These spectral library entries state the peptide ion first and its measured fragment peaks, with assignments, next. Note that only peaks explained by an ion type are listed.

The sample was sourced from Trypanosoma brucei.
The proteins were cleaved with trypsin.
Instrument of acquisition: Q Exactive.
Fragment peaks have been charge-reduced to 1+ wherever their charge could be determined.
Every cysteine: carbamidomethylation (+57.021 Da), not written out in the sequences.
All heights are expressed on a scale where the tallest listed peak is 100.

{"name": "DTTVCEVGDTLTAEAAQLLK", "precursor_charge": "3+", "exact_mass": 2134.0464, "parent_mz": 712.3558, "masses": [129.102,130.086,147.113,189.087,199.072,217.083,260.197,300.120,318.130,389.149,399.188,501.341,572.375,643.412,772.458,843.497,944.539], "heights": [12,23,24,11,7,12,14,57,10,22,35,10,15,36,75,71,100], "label": ["y1-H2O","y1-NH3","y1","a2","b2-H2O","b2","y2","b3-H2O","b3","int VCE","b4-H2O","y4","y5","y6","y7","y8","y9"]}
Posterior probability: 99%

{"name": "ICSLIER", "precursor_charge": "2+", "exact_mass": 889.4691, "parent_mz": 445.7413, "masses": [133.043,175.119,246.129,274.122,304.161,343.143,361.154,417.245,530.331,617.362,759.380,777.393], "heights": [6,33,8,9,6,5,5,13,13,100,7,89], "label": ["imm C(cam)","y1","a2","b2","y2","b3-H2O","b3","y3","y4","y5","y6-H2O","y6"]}
Posterior probability: 99%

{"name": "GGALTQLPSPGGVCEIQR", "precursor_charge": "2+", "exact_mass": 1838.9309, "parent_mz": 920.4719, "masses": [175.119,186.088,271.175,299.171,303.177,343.199,382.210,400.217,508.249,510.266,528.278,613.370,623.347,641.363,1015.496,1102.530,1182.567,1199.584,1312.652], "heights": [2,2,3,5,1,2,3,1,1,7,5,1,6,4,10,3,2,100,4], "label": ["y1","b3","a4","b4","y2","int LTQ","b5-H2O","b5","y9^2+","b6-H2O","b6","a7","b7-H2O","b7","y9","y10","y11-NH3","y11","y12"]}
Posterior probability: 99%